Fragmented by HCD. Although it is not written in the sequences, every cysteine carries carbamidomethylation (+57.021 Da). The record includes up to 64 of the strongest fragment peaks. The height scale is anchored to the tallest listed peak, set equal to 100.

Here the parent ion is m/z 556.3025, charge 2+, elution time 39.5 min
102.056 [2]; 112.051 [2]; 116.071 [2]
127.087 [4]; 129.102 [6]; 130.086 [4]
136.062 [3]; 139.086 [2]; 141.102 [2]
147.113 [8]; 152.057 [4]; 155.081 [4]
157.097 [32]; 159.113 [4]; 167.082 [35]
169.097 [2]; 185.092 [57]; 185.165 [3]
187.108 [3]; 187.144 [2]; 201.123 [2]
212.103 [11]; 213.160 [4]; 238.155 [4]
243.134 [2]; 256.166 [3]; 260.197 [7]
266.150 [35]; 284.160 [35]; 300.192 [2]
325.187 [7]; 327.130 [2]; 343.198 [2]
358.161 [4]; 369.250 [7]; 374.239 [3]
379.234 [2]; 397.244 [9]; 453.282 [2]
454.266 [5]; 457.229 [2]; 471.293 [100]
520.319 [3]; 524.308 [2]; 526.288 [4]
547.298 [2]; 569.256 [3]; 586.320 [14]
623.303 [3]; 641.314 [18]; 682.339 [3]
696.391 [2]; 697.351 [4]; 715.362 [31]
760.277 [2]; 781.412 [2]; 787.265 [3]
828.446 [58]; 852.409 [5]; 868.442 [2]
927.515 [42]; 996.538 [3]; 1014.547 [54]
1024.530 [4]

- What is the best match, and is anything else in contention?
  PSVLEDPNLK
Confidence in the match: very high

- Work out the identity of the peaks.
  imm. E at 102.056 | y1-H2O at 129.102 | y1-NH3 at 130.086 | y1 at 147.113 | a2 at 157.097 | int SV-CO at 159.113 | b2-H2O at 167.082 | int SV-H2O at 169.097 | b2 at 185.092 | int VL-CO at 185.165 | int SV at 187.108 | int PN at 212.103 | int VL at 213.160 | int LE at 243.134 | a3 at 256.166 | y2 at 260.197 | b3-H2O at 266.150 | b3 at 284.160 | int SVL at 300.192 | int PNL at 325.187 | int DPN at 327.130 | int LED at 358.161 | a4 at 369.250 | y3 at 374.239 | b4-H2O at 379.234 | b4 at 397.244 | y4-H2O at 453.282 | y4-NH3 at 454.266 | int VLED at 457.229 | y4 at 471.293 | b5 at 526.288 | parent-H2O++ at 547.298 | y5 at 586.320 | b6-H2O at 623.303 | b6 at 641.314 | y6-H2O at 697.351 | y6 at 715.362 | y7 at 828.446 | b8 at 852.409 | y8 at 927.515 | y9-H2O at 996.538 | y9 at 1014.547

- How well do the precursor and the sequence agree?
  The m/z should be 556.3033 in theory, so the error is -1.5 ppm.

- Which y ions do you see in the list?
  y1, y2, y3, y4, y5, y6, y7, y8 and y9.